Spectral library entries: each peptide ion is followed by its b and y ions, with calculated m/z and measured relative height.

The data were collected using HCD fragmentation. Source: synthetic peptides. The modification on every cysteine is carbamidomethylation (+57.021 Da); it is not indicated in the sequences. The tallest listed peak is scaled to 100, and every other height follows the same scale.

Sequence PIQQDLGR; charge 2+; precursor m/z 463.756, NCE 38
(175.1190, 65) [y1] (211.1441, 37) [b2] (232.1404, 16) [y2] (339.2027, 6) [b3] (345.2245, 87) [y3]
(460.2514, 28) [y4] (588.3100, 39) [y5] (716.3686, 100) [y6] (829.4526, 56) [y7]

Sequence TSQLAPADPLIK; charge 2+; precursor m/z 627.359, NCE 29
(147.1128, 3) [y1] (189.0870, 3) [b2] (260.1969, 2) [y2] (317.1456, 15) [b3] (373.2809, 1) [y3]
(377.2289, 9) [y7++] (412.7475, 2) [y8++] (430.2296, 14) [b4] (470.3337, 31) [y4] (501.2667, 11) [b5]
(533.3188, 1) [y10++] (585.3607, 3) [y5] (656.3978, 3) [y6] (753.4505, 100) [y7] (784.3835, 1) [b8]
(824.4876, 43) [y8] (937.5717, 19) [y9] (994.5204, 1) [b10] (1065.6302, 1) [y10]

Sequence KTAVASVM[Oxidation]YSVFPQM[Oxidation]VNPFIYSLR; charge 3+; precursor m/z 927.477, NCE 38
(175.1190, 35) [y1] (230.1499, 4) [b2] (288.2030, 7) [y2] (301.1870, 4) [b3] (375.2350, 20) [y3]
(400.2554, 9) [b4] (402.7178, 5) [b8++] (448.2554, 3) [y7++] (471.2926, 11) [b5] (527.7655, 2) [b10++]
(538.2984, 39) [y4] (558.3246, 11) [b6] (651.3824, 21) [y5] (657.3930, 26) [b7] (692.3581, 2) [y11++]
(740.8845, 2) [y12++] (798.4509, 11) [y6] (804.4284, 17) [b8] (895.5036, 100) [y7] (967.4918, 5) [b9]
(1009.5466, 54) [y8] (1054.5238, 9) [b10] (1108.6150, 39) [y9] (1153.5922, 6) [b11] (1255.6504, 5) [y10]
(1300.6606, 5) [b12] (1480.7617, 4) [y12]

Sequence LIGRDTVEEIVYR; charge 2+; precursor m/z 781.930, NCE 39
(175.1190, 100) [y1] (227.1754, 15) [b2] (338.1823, 14) [y2] (437.2507, 13) [y3] (440.2980, 11) [b4]
(507.2667, 4) [b9++] (550.3348, 31) [y4] (555.3250, 13) [b5] (640.3357, 2) [y10++] (656.3726, 5) [b6]
(668.8464, 12) [y11++] (679.3774, 26) [y5] (755.4410, 8) [b7] (808.4199, 21) [y6] (884.4836, 39) [b8]
(907.4883, 19) [y7] (1008.5360, 34) [y8] (1013.5262, 90) [b9] (1123.5630, 30) [y9] (1126.6102, 23) [b10]
(1225.6787, 11) [b11]

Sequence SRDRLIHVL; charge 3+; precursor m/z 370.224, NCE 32
(132.1019, 9) [y1] (180.0873, 2) [b3++] (231.1703, 4) [y2] (244.1404, 5) [b2] (258.1379, 23) [b4++]
(314.6799, 15) [b5++] (359.1674, 7) [b3] (368.2292, 1) [y3] (371.2219, 32) [b6++] (439.7514, 100) [b7++]
(489.2856, 3) [b8++] (515.2685, 2) [b4] (628.3525, 2) [b5] (741.4366, 13) [b6] (878.4955, 1) [b7]